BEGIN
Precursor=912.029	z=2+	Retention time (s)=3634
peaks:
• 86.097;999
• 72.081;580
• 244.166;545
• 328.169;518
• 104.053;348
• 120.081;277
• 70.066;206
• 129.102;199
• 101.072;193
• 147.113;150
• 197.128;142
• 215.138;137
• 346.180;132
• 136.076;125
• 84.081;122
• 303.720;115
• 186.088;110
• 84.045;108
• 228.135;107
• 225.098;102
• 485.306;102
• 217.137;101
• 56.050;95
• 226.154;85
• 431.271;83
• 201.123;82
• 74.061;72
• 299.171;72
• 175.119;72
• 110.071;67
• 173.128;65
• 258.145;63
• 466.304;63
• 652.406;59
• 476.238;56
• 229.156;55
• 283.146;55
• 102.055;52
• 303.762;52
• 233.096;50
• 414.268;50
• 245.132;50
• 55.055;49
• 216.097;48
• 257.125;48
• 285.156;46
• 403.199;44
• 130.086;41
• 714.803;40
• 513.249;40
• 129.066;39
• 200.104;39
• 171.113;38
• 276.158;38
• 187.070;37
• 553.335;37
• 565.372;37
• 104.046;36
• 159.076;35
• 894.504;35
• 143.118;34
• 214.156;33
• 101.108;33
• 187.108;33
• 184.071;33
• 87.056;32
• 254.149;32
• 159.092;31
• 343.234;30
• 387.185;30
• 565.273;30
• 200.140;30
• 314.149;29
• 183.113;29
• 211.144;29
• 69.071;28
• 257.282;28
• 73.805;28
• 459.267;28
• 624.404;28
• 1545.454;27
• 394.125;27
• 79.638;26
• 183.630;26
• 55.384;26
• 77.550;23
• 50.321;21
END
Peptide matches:
* LTMIGQGQVSPLIAAVPK (prob. 90%)
Elemental formula: C82H143N21O23S; Intensity explained: 70%; Cleavages seen: 8 of 17; Neutral mass: 1822.043 Da; Residues the ladder does not order: L1-T2, G5-I13
Peak labels: 147.113 (y1); 244.166 (y2); 343.234 (y3); 414.268 (y4); 485.306 (y5); 215.138 (b2); 346.180 (b3); 459.267 (b4); 129.102 (y1-H2O); 130.086 (y1-NH3); 226.154 (y2-H2O); 553.335 (y11-NH3++); 197.128 (b2-H2O); 328.169 (b3-H2O); 431.271 (a4); 143.118 (int. IG-CO); 171.113 (int. IG); 186.088 (int. GQ); 187.108 (int. VS); 200.140 (int. QV-CO); 211.144 (int. PL); 217.137 (int. MI-CO); 228.135 (int. QV); 233.096 (int. TM); 245.132 (int. MI); 285.156 (int. GQV); 299.171 (int. IGQ); 403.199 (int. TMIG); 466.304 (int. PLIAA); 565.372 (int. PLIAAV); 70.066 (immonium P); 72.081 (immonium V); 74.061 (immonium T); 84.045 (immonium Q-NH3); 84.081 (immonium K-NH3); 86.097 (immonium L/I); 101.072 (immonium Q); 101.108 (immonium K); 104.053 (immonium M)

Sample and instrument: The sample analysed here came from Fructobacillus tropaeoli. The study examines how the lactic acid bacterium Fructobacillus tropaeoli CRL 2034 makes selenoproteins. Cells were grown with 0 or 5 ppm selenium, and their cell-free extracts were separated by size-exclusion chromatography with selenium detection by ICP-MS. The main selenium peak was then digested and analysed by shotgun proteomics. Conditions of this sample: strain: CRL 2034; material: cell-free extract; medium: MRSf; time: 24 h growth; extract: size-exclusion chromatography selenium peak fraction, trypsin digest. Digest: trypsin. Fragment spectra were generated by HCD and measured on Q Exactive HF.